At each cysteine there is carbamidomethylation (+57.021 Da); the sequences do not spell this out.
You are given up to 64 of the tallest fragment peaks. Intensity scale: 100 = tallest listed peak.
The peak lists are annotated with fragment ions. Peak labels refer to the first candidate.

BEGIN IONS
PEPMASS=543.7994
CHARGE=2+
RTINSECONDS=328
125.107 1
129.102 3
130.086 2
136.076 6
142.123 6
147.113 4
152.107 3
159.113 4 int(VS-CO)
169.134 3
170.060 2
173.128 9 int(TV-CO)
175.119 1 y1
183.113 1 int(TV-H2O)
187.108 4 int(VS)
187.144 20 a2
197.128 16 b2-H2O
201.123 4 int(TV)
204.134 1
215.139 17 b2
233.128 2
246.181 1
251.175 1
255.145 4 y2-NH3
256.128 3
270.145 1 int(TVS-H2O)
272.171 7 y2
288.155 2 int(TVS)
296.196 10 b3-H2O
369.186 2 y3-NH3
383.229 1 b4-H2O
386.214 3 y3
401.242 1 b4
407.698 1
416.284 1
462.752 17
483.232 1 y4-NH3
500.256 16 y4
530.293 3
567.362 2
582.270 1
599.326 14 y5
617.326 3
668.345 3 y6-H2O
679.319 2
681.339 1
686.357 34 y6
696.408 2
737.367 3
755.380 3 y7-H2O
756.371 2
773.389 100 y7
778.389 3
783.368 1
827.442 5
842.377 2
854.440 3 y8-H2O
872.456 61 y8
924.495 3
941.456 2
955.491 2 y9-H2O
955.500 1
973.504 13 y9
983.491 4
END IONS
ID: LTVSSVNNPR
Chance of being right: 99%
Molecular formula: C45H79N15O16
Calculated monoisotopic mass: 1085.5829 Da
Mass error: +1.2 ppm
Cleavages seen: 9 of 9
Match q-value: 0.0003
Observed mass: 1085.584 Da
Order taken from the database: none

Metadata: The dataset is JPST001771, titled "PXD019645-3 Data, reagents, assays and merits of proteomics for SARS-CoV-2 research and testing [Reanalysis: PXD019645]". Experimental condition: material: cells. The peptides result from digestion with trypsin. Instrument: Orbitrap Fusion Lumos.